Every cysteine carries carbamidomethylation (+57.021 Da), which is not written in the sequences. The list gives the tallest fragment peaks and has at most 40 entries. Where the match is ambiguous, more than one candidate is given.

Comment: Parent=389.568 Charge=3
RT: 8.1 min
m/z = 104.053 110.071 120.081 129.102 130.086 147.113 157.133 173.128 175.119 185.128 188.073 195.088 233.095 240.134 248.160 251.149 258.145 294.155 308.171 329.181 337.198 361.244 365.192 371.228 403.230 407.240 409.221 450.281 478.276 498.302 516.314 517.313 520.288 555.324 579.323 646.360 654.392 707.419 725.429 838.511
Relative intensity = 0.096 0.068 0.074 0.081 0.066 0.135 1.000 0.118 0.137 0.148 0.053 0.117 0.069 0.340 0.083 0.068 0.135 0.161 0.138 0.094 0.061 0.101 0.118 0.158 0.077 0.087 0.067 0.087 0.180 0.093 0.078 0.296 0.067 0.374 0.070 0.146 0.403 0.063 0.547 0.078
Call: AIGSLAVGHLTK (confident)
Calculated monoisotopic mass: 1165.6819 Da
Explained intensity: 75%
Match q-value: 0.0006
Annotation:
| m/z | ion |
|---|---|
| 147.113 | y1 |
| 248.160 | y2 |
| 361.244 | y3 |
| 498.302 | y4 |
| 555.324 | y5 |
| 654.392 | y6 |
| 725.429 | y7 |
| 838.511 | y8 |
| 185.128 | b2 |
| 329.181 | b4 |
| 129.102 | y1-H2O |
| 130.086 | y1-NH3 |
| 707.419 | y7-H2O |
| 157.133 | a2 |
| 195.088 | int GH |
| 240.134 | int IGS-H2O |
| 251.149 | int HL |
| 258.145 | int IGS |
| 294.155 | int VGH |
| 308.171 | int GHL |
| 365.192 | int AVGH |
| 371.228 | int IGSL |
| 407.240 | int VGHL |
| 409.221 | int GHLT |
| 110.071 | immonium H |

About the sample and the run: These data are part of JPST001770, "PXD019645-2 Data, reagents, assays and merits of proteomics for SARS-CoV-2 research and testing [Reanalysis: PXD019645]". Proteolytic enzyme: trypsin. Instrument: Orbitrap Fusion Lumos.